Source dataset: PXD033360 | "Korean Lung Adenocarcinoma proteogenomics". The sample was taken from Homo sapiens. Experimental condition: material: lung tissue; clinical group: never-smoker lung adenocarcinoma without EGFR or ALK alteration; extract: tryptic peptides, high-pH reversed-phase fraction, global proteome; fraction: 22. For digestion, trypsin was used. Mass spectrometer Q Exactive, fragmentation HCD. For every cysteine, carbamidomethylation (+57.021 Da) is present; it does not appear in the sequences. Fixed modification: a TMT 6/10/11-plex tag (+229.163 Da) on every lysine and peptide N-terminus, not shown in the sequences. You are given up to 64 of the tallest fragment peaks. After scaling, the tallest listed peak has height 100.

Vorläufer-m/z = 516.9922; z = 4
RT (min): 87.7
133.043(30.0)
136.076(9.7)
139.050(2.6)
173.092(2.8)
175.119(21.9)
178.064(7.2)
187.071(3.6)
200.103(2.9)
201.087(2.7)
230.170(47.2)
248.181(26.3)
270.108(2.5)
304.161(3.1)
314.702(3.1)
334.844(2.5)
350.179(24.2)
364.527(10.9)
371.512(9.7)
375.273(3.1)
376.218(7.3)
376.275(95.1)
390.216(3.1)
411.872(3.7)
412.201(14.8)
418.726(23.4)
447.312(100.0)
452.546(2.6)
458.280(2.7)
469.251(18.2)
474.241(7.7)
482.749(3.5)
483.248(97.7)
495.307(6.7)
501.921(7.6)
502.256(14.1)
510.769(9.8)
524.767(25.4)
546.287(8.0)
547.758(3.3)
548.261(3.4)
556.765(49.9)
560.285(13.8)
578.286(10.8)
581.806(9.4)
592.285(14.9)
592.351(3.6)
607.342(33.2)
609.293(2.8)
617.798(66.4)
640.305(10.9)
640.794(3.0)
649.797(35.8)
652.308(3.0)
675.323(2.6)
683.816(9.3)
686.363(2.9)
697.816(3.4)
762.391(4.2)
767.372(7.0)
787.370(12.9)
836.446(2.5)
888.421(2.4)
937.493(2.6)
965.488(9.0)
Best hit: RETYGEM[Oxidation]ADCCAK - 99%
Modified residues: oxidation on M7 | Chemical formula: C78[13C]8H139N21[15N]2O29S3 | Explained intensity: 59% | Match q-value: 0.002 | Protein's organism: Homo sapiens | Neutral mass: 2063.940 Da | Cleavage: one end was not made by the enzyme | Residues the ladder does not order: R1-Y4
Fragment annotation: [(133.043, "imm C(cam)"), (136.076, "imm Y"), (187.071, "internal-GE"), (230.170, "tag ion"), (376.275, "y1"), (390.216, "b4++"), (418.726, "b5++"), (447.312, "y2"), (474.241, "b6-H2O++"), (483.248, "b6++"), (547.758, "b7-H2O++"), (548.261, "b7-H2O++ M+1"), (556.765, "b7++"), (592.285, "b8++"), (607.342, "y3"), (640.794, "b9-H2O++"), (649.797, "b9++"), (762.391, "b4-NH3"), (767.372, "y4"), (836.446, "b5"), (937.493, "a6"), (965.488, "b6")]